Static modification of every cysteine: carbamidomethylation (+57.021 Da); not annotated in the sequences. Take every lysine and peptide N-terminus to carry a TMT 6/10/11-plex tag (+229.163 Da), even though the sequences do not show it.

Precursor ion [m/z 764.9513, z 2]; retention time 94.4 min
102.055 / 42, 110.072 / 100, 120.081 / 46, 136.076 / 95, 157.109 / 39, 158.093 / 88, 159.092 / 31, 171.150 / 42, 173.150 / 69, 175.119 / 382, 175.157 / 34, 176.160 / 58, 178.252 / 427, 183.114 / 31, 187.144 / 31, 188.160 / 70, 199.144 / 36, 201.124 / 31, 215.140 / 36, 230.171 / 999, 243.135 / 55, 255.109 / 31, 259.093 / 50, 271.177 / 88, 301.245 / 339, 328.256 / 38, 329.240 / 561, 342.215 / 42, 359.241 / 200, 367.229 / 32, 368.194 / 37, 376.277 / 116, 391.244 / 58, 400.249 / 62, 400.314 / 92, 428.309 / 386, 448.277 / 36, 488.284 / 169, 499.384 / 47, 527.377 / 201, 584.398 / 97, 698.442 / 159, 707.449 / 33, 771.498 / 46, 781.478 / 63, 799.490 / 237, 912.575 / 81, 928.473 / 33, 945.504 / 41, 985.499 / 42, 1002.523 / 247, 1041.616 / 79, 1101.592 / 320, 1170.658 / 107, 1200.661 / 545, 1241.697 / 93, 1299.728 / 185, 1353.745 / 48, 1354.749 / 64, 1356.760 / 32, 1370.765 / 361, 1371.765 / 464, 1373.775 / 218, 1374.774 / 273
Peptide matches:
- VVVGNTLEEALR | 99%
Calculated mass: 1527.8823 Da | Share of listed intensity explained: 67% | Backbone bonds with an ion: 11 of 11 | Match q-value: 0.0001 | Protein match: Uncharacterized protein (Dhaf_0992, B8FYG5) | Taxon: Desulfitobacterium hafniense | Observed mass: 1527.888 Da | Residues the ladder does not order: none
Identified fragments: 102.055 imm. E | 157.109 y1-H2O+ | 158.093 y1-NH3+ | 171.150 VV-CO internal | 175.119 y1+ | 187.144 TL-CO internal | 199.144 VV internal | 215.140 TL internal | 230.171 tag ion | 243.135 LE internal | 259.093 EE internal | 271.177 y2-NH3+ | 301.245 a1+ | 329.240 b1+ | 342.215 y3-NH3+ | 359.241 y3+ | 400.314 a2+ | 428.309 b2+ | 488.284 y4+ | 499.384 a3+ | 527.377 b3+ | 584.398 b4+ | 698.442 b5+ | 771.498 a6+ | 781.478 b6-H2O+ | 799.490 b6+ | 912.575 b7+ | 928.473 y8-NH3+ | 945.504 y8+ | 985.499 y9-NH3+ | 1002.523 y9+ | 1041.616 b8+ | 1101.592 y10+ | 1170.658 b9+ | 1200.661 y11+ | 1241.697 b10+

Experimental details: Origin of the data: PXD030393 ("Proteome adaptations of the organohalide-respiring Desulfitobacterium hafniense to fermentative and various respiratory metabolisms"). Sample: Desulfitobacterium hafniense DCB-2. Recorded for this sample: strain: DCB-2; material: cells; extract: OFF-Gel peptide fraction; fraction: 01. enzyme=trypsin. The instrument was Orbitrap Fusion Lumos, and the fragmentation method was HCD.